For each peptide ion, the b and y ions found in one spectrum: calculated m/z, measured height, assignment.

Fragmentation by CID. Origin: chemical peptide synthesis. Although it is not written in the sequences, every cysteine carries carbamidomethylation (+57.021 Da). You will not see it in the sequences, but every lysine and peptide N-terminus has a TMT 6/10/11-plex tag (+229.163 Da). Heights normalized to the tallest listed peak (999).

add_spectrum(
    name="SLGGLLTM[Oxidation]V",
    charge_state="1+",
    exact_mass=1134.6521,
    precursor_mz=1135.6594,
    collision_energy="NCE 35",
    mzs=np.array([366.169, 430.286, 487.308, 544.329, 657.413, 706.380, 770.497, 819.464, 871.545, 1018.580]),
    intensities=np.array([10, 110, 100, 200, 599, 10, 999, 70, 859, 460]),
    ion=["y3", "b2", "b3", "b4", "b5", "y7", "b6", "y8", "b7", "b8"]
)

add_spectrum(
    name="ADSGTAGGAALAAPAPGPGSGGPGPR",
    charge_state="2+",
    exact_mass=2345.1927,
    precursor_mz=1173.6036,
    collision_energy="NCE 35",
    mzs=np.array([416.234, 426.246, 483.267, 503.266, 540.289, 560.288, 627.321, 661.335, 732.373, 779.410, 781.395, 789.394, 838.417, 846.415, 917.453, 935.469, 988.490, 1006.506, 1101.574, 1103.559, 1243.648, 1245.633, 1340.701, 1358.718, 1411.738, 1429.755, 1500.792, 1557.813, 1565.812, 1614.835, 1685.872, 1786.919, 1806.918, 1843.941, 1920.961, 1930.973]),
    intensities=np.array([150, 20, 20, 30, 20, 30, 20, 70, 100, 20, 70, 80, 30, 100, 240, 579, 370, 80, 490, 999, 639, 310, 30, 170, 270, 130, 50, 70, 30, 130, 60, 20, 10, 30, 10, 150]),
    ion=["b2", "y4", "y5", "b3", "y6", "b4", "y7", "b5", "b6", "y19++", "y9", "b7", "y10", "b8", "b9", "y11", "b10", "y12", "b11", "y13", "b13", "y15", "b14", "y16", "b15", "y17", "y18", "y19", "b17", "y20", "y21", "y22", "b20", "y23", "b22", "y24"]
)

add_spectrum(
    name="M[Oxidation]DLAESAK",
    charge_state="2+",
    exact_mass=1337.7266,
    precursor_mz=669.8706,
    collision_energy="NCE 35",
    mzs=np.array([376.276, 377.206, 447.313, 492.233, 534.345, 605.317, 663.387, 676.354, 734.425, 805.396, 847.509, 892.428, 962.536, 963.465]),
    intensities=np.array([230, 110, 160, 400, 599, 160, 70, 60, 390, 240, 999, 50, 260, 170]),
    ion=["y1", "b1", "y2", "b2", "y3", "b3", "y4", "b4", "y5", "b5", "y6", "b6", "y7", "b7"]
)

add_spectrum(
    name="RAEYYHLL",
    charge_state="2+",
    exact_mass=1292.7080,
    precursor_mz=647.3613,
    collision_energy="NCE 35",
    mzs=np.array([245.186, 382.245, 386.271, 457.308, 525.272, 545.308, 581.814, 586.351, 708.372, 749.414, 908.451, 912.478, 1049.537]),
    intensities=np.array([20, 30, 20, 100, 919, 20, 999, 60, 20, 40, 10, 190, 60]),
    ion=["y2", "y3", "b1", "b2", "b6++", "y4", "b7++", "b3", "y5", "b4", "y7", "b5", "b6"]
)

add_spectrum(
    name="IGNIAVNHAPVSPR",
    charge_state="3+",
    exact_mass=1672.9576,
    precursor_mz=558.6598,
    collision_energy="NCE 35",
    mzs=np.array([175.119, 229.640, 272.172, 278.166, 343.254, 359.204, 382.214, 400.276, 439.236, 458.272, 488.770, 514.319, 524.809, 555.325, 608.854, 626.362, 627.403, 637.852, 658.388, 666.363, 698.440, 701.904, 750.430, 763.421, 797.508, 877.464, 911.551, 976.532, 1048.610]),
    intensities=np.array([60, 50, 110, 20, 30, 70, 170, 40, 150, 110, 130, 110, 999, 160, 20, 759, 460, 30, 70, 30, 509, 50, 50, 200, 430, 140, 599, 20, 10]),
    ion=["y1", "y4++", "y2", "y5++", "b1", "y3", "y7++", "b2", "y8++", "y4", "y9++", "b3", "b8++", "y5", "b10++", "y6", "b4", "y12++", "b11++", "y13++", "b5", "b12++", "b13++", "y7", "b6", "y8", "b7", "y9", "b8"]
)

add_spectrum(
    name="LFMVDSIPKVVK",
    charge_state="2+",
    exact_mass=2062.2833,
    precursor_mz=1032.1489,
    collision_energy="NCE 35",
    mzs=np.array([343.254, 376.276, 475.344, 490.323, 571.407, 574.413, 614.923, 621.363, 672.437, 720.432, 721.971, 745.446, 787.491, 794.980, 835.459, 844.515, 861.025, 922.491, 931.670, 1035.575, 1132.627, 1141.807, 1228.839, 1343.866, 1442.935, 1489.885, 1573.975, 1588.954, 1688.022, 1721.044]),
    intensities=np.array([110, 250, 120, 240, 30, 100, 370, 330, 40, 260, 70, 120, 30, 200, 999, 220, 120, 490, 100, 60, 10, 110, 759, 290, 140, 50, 80, 80, 100, 120]),
    ion=["b1", "y1", "y2", "b2", "y6++", "y3", "y7++", "b3", "y8++", "b4", "y9++", "b9++", "y10++", "b10++", "b5", "b11++", "y11++", "b6", "y4", "b7", "b8", "y6", "y7", "y8", "y9", "b9", "y10", "b10", "b11", "y11"]
)

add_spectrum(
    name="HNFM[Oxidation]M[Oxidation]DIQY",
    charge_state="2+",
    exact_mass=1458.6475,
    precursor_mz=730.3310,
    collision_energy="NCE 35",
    mzs=np.array([310.140, 367.229, 388.192, 423.224, 461.709, 481.272, 519.223, 575.765, 628.340, 639.794, 685.286, 775.376, 832.322, 922.411, 1037.438, 1150.522]),
    intensities=np.array([60, 20, 10, 10, 20, 20, 280, 300, 40, 999, 10, 30, 10, 20, 60, 280]),
    ion=["y2", "b1", "b4++", "y3", "b5++", "b2", "b6++", "b7++", "b3", "b8++", "y5", "b4", "y6", "b5", "b6", "b7"]
)

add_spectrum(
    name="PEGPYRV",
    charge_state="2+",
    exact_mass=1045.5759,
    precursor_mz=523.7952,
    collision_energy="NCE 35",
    mzs=np.array([274.187, 437.251, 456.266, 465.256, 513.287, 534.303, 591.325, 610.340, 720.367, 773.403]),
    intensities=np.array([20, 10, 999, 839, 280, 40, 939, 50, 50, 280]),
    ion=["y2", "y3", "b2", "b6++", "b3", "y4", "y5", "b4", "y6", "b5"]
)

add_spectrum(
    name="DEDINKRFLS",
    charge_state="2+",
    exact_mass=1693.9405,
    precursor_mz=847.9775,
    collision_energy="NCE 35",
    mzs=np.array([345.197, 553.848, 589.267, 611.361, 665.380, 675.883, 702.351, 738.914, 795.456, 816.394, 1106.688, 1350.758]),
    intensities=np.array([30, 30, 50, 10, 10, 90, 10, 20, 80, 999, 30, 10]),
    ion=["b1", "y7++", "b3", "y8++", "b7++", "y9++", "b4", "b8++", "b9++", "b5", "y7", "y9"]
)